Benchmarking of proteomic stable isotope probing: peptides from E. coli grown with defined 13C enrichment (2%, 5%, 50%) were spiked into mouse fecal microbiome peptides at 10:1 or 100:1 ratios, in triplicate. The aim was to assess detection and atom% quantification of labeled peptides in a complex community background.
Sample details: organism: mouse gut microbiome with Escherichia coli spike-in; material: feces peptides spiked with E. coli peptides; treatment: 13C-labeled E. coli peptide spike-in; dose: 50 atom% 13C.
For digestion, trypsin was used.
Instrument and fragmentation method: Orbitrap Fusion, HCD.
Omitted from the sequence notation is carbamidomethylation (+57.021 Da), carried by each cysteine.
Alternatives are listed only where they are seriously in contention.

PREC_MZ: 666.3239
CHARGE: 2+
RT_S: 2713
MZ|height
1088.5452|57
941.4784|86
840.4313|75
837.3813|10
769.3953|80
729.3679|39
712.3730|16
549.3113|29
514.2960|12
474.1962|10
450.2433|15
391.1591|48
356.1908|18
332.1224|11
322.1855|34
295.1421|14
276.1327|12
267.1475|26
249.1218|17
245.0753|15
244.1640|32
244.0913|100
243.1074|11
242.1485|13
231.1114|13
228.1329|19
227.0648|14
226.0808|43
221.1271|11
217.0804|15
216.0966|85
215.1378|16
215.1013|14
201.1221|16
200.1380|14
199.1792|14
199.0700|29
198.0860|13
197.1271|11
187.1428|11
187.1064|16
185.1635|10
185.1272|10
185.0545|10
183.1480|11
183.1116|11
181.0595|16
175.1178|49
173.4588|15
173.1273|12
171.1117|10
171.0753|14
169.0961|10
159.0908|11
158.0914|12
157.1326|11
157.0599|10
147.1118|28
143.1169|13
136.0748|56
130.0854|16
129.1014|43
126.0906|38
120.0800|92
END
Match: NEFTAGYVQFR
ID confidence: 0.99
Lower-ranked matches: none close
Modifications: none; Intensity explained: 60%; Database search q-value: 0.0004; Residues whose order the peaks leave open: N1-E2
What each peak is: 175.1178 = y1, 322.1855 = y2, 450.2433 = y3, 549.3113 = y4, 712.3730 = y5, 769.3953 = y6, 840.4313 = y7, 941.4784 = y8, 1088.5452 = y9, 244.0913 = b2, 391.1591 = b3, 158.0914 = y1-NH3, 226.0808 = b2-H2O, 227.0648 = b2-NH3, 474.1962 = b4-H2O, 216.0966 = a2, 200.1380 = internal VQ-CO, 221.1271 = internal FT-CO, 228.1329 = internal VQ, 231.1114 = internal FT-H2O, 249.1218 = internal FT, 276.1327 = internal QF, 120.0800 = immonium F, 136.0748 = immonium Y